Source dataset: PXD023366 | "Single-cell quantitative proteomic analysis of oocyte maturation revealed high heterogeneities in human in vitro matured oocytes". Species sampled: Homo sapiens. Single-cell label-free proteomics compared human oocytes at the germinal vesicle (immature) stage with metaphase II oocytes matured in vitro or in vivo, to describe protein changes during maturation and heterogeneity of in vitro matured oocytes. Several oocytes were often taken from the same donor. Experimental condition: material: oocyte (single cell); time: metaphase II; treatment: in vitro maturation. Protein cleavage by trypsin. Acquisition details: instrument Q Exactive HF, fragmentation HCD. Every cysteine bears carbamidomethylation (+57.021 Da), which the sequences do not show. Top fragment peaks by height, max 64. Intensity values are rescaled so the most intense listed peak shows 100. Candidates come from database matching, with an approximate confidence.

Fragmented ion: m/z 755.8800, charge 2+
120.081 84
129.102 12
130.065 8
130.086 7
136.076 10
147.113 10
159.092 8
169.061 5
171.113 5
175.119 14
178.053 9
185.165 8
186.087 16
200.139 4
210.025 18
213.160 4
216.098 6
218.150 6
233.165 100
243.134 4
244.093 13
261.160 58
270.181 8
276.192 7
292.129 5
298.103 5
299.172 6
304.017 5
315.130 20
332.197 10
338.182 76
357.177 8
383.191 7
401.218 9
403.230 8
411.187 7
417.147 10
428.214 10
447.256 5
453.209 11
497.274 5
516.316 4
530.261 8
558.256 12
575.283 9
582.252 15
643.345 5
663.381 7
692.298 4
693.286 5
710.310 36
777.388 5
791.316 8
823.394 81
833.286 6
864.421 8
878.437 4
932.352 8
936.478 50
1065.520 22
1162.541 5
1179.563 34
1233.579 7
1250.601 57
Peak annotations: 175.119 y1 +R, 338.182 y2 +Y, 453.209 y3 +D, 582.252 y4 +E, 710.310 y5 +Q, 823.394 y6 +L, 936.478 y7 +I, 1065.520 y8 +E, 1179.563 y9 +N, 1250.601 y10 +A, 261.160 b2 +FL, 332.197 b3 +A, 575.283 b5 +NE, 692.298 y5-H2O, 693.286 y5-NH3, 1162.541 y9-NH3, 1233.579 y10-NH3, 558.256 b5-NH3, 233.165 a2, 186.087 internal AN, 216.098 internal NE-CO, 243.134 internal EI, 244.093 internal NE, 299.172 internal LAN, 315.130 internal ANE, 357.177 internal NEI, 428.214 internal LANE, 120.081 imm F, 136.076 imm Y
Peptide: FLANEILQEDYR
Certainty: secure, 99%
PTMs: none
Formula: C68H103N17O22
Error: -0.6 ppm
Bonds covered: 10 of 11
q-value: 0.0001
Protein's organism: Homo sapiens
Measured neutral mass: 1509.745 Da
Residues the ladder does not order: F1-L2